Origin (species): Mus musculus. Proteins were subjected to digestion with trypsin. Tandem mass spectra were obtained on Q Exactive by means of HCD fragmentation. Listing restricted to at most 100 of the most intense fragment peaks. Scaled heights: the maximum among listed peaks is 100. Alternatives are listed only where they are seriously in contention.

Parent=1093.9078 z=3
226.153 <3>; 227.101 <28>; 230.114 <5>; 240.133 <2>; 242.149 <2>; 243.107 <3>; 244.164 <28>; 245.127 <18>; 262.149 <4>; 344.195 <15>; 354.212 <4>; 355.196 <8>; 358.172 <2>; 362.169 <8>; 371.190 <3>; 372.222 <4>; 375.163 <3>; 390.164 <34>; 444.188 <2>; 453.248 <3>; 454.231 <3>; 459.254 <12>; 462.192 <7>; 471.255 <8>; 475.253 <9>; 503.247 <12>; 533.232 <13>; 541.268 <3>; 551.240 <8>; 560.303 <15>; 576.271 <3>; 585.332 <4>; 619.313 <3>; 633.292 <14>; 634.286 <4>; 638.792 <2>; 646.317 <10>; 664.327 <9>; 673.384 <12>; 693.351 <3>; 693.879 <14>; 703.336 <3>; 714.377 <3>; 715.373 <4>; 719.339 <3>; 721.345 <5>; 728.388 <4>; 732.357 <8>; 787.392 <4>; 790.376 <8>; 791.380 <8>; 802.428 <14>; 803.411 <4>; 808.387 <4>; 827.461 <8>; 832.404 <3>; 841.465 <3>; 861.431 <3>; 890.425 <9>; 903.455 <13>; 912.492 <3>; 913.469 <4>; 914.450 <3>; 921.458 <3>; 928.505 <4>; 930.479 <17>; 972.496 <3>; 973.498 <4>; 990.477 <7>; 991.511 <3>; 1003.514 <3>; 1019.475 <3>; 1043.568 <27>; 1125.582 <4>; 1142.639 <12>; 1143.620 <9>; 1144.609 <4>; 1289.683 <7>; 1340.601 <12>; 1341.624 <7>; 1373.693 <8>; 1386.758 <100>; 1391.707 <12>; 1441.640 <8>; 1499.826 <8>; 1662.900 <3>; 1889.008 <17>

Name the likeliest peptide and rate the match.
1) SAASYALGSISVGNLPEYLPFVLQEITSQPK | 99%

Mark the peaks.
226.153: y2-H2O, 227.101: internal-PE, 230.114: b3, 242.149: internal-LQ, 244.164: y2, 245.127: internal-PF, 344.195: internal-PFV, 354.212: y3-H2O, 355.196: y3-NH3, 358.172: internal-SVGN, 371.190: internal-LQE, 372.222: y3, 390.164: internal-PEY, 459.254: y4, 462.192: b5-H2O, 503.247: internal-LPEY, 533.232: b6-H2O, 551.240: b6, 560.303: y5, 585.332: internal-PFVLQ, 646.317: b7-H2O, 664.327: b7, 673.384: y6, 693.351: a8, 693.879: y12++, 703.336: b8-H2O, 714.377: internal-PFVLQE, 721.345: b8, 790.376: b9-H2O, 791.380: b9-H2O isotope, 802.428: y7, 808.387: b9, 903.455: b10-H2O, 913.469: y8-NH3, 921.458: b10, 930.479: y8, 990.477: b11-H2O, 1043.568: y9, 1142.639: y10, 1289.683: y11, 1373.693: b15-H2O, 1386.758: y12, 1391.707: b15, 1499.826: y13, 1662.900: y14, 1889.008: y16

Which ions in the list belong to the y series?
y2, y3, y4, y5, y6, y7, y8, y9, y10, y11, y12, y13, y14 and y16.

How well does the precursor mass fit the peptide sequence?
Theory gives m/z 1093.9098; the error is then -1.8 ppm.

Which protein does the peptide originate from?
Cullin-associated NEDD8-dissociated protein 1 (Cand1, Q6ZQ38), residues 874 to 904.